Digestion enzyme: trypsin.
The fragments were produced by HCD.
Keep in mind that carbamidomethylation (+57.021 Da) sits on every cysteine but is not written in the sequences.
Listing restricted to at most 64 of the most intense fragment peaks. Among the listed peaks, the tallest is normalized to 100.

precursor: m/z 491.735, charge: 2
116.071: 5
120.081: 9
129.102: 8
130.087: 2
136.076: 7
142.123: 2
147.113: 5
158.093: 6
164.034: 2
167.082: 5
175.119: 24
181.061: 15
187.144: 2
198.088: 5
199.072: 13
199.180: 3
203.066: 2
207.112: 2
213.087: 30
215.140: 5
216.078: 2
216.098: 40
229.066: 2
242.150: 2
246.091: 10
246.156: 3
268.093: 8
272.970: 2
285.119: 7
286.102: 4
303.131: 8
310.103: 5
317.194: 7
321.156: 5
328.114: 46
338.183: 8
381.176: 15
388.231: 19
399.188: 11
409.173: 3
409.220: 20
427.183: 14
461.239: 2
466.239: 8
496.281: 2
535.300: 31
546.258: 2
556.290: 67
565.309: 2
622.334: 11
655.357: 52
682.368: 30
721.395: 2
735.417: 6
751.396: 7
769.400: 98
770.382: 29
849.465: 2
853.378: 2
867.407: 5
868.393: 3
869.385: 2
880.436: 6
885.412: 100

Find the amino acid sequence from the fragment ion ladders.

A precursor at m/z 491.735 with charge 2+ means a neutral mass of 981.455 Da.

The y series is read from the C-terminus and starts from water plus a proton (19.018):
y1 175.119: +156.101 = R
y2 338.183: +163.064 = Y
y3 409.220: +71.037 = A
y4 556.290: +147.070 = F
y5 655.357: +99.067 = V
y6 770.382: +115.025 = D
y7 885.412: +115.030 = possibly D
Last y ion to whole peptide (MH+): 97.05 = P

Reading the b ions from the N-terminus, with a proton (1.007) as the start:
b2 213.087: +212.080 = a gap consistent with D + P
b3 328.114: +115.027 = D
b4 427.183: +99.069 = V

Reading, N- to C-terminus: P[gap 115.030]DVFAYR (unresolved stretches are given as masses).

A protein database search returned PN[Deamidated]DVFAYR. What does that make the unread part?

115.030: N[Deamidated], 115.027 by calculation
Whole peptide: calculated 981.456 Da, measured 981.455.

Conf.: confident
Fragment matches:
| m/z | ion |
|---|---|
| 175.12 | y1 +R |
| 338.18 | y2 +Y |
| 409.22 | y3 +A |
| 556.29 | y4 +F |
| 655.36 | y5 +V |
| 770.38 | y6 +D |
| 885.41 | y7 +N[Deamidated] |
| 213.09 | b2 +PN[Deamidated] |
| 328.11 | b3 +D |
| 427.18 | b4 +V |
| 158.09 | y1-NH3 |
| 321.16 | y2-NH3 |
| 867.41 | y7-H2O |
| 868.39 | y7-NH3 |
| 310.10 | b3-H2O |
| 409.17 | b4-H2O |
| 399.19 | a4 |
| 120.08 | F immonium |
| 136.08 | Y immonium |